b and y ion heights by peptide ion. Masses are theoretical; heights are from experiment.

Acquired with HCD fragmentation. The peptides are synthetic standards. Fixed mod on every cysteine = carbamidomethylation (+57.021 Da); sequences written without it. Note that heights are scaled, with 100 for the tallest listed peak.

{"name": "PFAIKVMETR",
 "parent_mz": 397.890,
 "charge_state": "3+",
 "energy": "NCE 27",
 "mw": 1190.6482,
 "masses": [175.119, 245.128, 276.167, 279.176, 316.166, 318.163, 328.710, 382.210, 394.230, 405.209, 429.250, 438.752, 458.752, 474.271, 509.276, 536.250, 547.805, 557.345, 635.318, 656.413, 763.413, 876.497, 947.534],
 "heights": [9, 21, 42, 1, 41, 4, 10, 38, 1, 32, 14, 17, 1, 41, 1, 100, 83, 5, 75, 2, 41, 10, 2],
 "ann": ["y1", "b2", "y2", "b5++", "b3", "y5++", "b6++", "y6++", "b7++", "y3", "b4", "y7++", "b8++", "y8++", "b9++", "y4", "y9++", "b5", "y5", "b6", "y6", "y7", "y8"]}

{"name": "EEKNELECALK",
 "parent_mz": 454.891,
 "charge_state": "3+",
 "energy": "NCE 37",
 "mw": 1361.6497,
 "masses": [147.113, 260.197, 331.234, 491.265, 501.230, 620.307, 733.391],
 "heights": [100, 53, 34, 37, 7, 46, 17],
 "ann": ["y1", "y2", "y3", "y4", "b4", "y5", "y6"]}

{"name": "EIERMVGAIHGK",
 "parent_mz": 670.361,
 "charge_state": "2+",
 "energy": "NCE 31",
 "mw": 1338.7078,
 "masses": [147.113, 204.134, 243.134, 341.193, 454.277, 484.777, 528.278, 568.798, 582.336, 597.308, 605.840, 659.318, 681.404, 758.387, 812.445, 815.408, 886.445, 999.529, 1136.588],
 "heights": [18, 40, 2, 61, 7, 10, 4, 32, 10, 28, 10, 3, 2, 8, 3, 5, 33, 100, 21],
 "ann": ["y1", "y2", "b2", "y3", "y4", "y9++", "b4", "b10++", "y6", "b11++", "y11++", "b5", "y7", "b6", "y8", "b7", "b8", "b9", "b10"]}

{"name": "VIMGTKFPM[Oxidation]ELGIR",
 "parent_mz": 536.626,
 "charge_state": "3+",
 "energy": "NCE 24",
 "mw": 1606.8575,
 "masses": [175.119, 213.160, 344.200, 345.224, 416.223, 458.309, 553.805, 587.351, 604.329, 632.840, 698.360, 734.387, 754.902, 777.433, 831.439, 978.508, 1106.603],
 "heights": [1, 19, 1, 1, 2, 1, 2, 1, 3, 24, 100, 1, 5, 1, 8, 4, 1],
 "ann": ["y1", "b2", "b3", "y3", "y7++", "y4", "y9++", "y5", "y10++", "y11++", "y12++", "y6", "y13++", "b7", "y7", "y8", "y9"]}

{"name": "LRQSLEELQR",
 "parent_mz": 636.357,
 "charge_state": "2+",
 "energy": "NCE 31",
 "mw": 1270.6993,
 "masses": [175.119, 270.192, 303.178, 416.262, 428.730, 501.764, 545.304, 579.815, 674.347, 727.410, 787.431, 856.452, 874.463, 969.536, 1002.521, 1097.595],
 "heights": [100, 30, 7, 49, 7, 6, 40, 7, 39, 42, 11, 91, 34, 38, 72, 50],
 "ann": ["y1", "b2", "y2", "y3", "b7++", "y8++", "y4", "y9++", "y5", "b6", "y6", "b7", "y7", "b8", "y8", "b9"]}

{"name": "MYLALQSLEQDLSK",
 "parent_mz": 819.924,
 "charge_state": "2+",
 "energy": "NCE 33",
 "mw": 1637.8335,
 "masses": [147.113, 234.145, 295.111, 347.229, 408.195, 462.256, 479.232, 580.812, 590.314, 592.316, 672.872, 719.357, 720.375, 807.407, 832.441, 919.473, 920.491, 1047.532, 1049.534, 1160.616, 1231.653, 1344.737, 1507.800],
 "heights": [5, 16, 100, 12, 62, 13, 30, 3, 18, 6, 1, 24, 6, 2, 18, 61, 15, 41, 1, 45, 47, 18, 1],
 "ann": ["y1", "y2", "b2", "y3", "b3", "y4", "b4", "y10++", "y5", "b5", "y12++", "y6", "b6", "b7", "y7", "y8", "b8", "y9", "b9", "y10", "y11", "y12", "y13"]}